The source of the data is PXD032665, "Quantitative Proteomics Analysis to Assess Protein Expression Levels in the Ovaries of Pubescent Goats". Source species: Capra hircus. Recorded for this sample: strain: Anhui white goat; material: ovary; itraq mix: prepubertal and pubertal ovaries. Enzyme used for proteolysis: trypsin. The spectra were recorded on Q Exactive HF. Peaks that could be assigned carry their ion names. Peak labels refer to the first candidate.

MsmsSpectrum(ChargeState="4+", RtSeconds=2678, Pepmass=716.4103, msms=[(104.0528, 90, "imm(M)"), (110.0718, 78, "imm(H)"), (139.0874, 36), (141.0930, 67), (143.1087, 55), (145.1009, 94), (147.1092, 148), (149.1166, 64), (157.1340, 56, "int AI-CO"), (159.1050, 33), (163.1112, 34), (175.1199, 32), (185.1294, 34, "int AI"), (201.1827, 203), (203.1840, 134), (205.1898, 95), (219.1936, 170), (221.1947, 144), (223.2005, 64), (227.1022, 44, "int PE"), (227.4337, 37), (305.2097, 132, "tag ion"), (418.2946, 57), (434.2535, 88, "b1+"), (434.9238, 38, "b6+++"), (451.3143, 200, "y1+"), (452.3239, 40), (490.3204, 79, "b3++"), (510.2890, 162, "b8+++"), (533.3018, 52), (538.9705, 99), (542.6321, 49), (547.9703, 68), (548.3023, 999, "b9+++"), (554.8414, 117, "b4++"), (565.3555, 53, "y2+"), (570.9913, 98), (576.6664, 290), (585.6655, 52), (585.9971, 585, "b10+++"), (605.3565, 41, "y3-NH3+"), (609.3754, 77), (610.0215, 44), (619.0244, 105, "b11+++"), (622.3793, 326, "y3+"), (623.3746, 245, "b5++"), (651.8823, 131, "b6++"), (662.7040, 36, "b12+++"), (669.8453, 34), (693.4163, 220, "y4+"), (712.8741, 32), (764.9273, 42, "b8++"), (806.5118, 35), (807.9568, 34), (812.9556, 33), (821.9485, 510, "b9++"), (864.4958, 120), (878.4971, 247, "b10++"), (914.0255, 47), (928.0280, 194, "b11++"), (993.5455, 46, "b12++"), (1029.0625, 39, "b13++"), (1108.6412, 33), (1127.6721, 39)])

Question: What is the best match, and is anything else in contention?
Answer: [iTRAQ8plex]-ELK[iTRAQ8plex]EHGPENIVMAIAGNK[iTRAQ8plex] 0.99